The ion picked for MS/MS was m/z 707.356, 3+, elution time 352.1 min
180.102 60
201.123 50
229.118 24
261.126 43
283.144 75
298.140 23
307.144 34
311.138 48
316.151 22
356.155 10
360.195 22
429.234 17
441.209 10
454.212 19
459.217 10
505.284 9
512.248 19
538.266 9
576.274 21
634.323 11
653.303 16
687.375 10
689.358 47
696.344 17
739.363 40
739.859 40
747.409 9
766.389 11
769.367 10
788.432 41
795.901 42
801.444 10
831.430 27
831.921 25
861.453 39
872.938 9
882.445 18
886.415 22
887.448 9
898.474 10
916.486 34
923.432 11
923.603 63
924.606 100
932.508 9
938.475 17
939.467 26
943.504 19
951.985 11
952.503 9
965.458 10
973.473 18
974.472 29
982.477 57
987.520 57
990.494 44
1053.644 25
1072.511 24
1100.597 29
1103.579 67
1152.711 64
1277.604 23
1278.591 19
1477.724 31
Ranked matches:
1. [Carbamyl]-ISNTAISISDHTALAQFC[Carbamidomethyl]K, probability 99%
Calculated monoisotopic mass: 2119.0368 Da
Share of listed intensity explained: 27%
Bonds covered: 11 of 18
Protein match: Trifunctional purine biosynthetic protein adenosine-3 (GART, P22102)
Position in protein: 45-63
Precursor neutral mass: 2119.046 Da
Residues the ladder does not order: S2-T4, S7-I8, S9-D10, T12-A13, A15-Q16, C18-K19
Peak annotations:
180.102 60 none
201.123 50 none
229.118 24 none
261.126 43 none
283.144 75 none
298.140 23 int(ISD-H2O)
307.144 34 y_2
311.138 48 none
316.151 22 int(ISD)
356.155 10 none
360.195 22 none
429.234 17 none
441.209 10 b_4-H2O
454.212 19 y_3
459.217 10 b_4
505.284 9 none
512.248 19 b_5-H2O
538.266 9 y_9++
576.274 21 none
634.323 11 none
653.303 16 y_5
687.375 10 none
689.358 47 none
696.344 17 none
739.363 40 y_13++
739.859 40 y_13++ 13C
747.409 9 none
766.389 11 y_6
769.367 10 none
788.432 41 none
795.901 42 y_14++
801.444 10 none
831.430 27 y_15++
831.921 25 none
861.453 39 none
872.938 9 y_16-H2O++
882.445 18 none
886.415 22 none
887.448 9 none
898.474 10 none
916.486 34 none
923.432 11 none
923.603 63 none
924.606 100 none
932.508 9 none
938.475 17 y_8
939.467 26 none
943.504 19 none
951.985 11 none
952.503 9 none
965.458 10 none
973.473 18 y_18-H2O++
974.472 29 none
982.477 57 y_18++
987.520 57 none
990.494 44 none
1053.644 25 none
1072.511 24 none
1100.597 29 none
1103.579 67 none
1152.711 64 none
1277.604 23 y_11
1278.591 19 none
1477.724 31 y_13

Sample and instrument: Origin (species): Homo sapiens. Enzyme used for proteolysis: trypsin. Peptide fragmentation: HCD.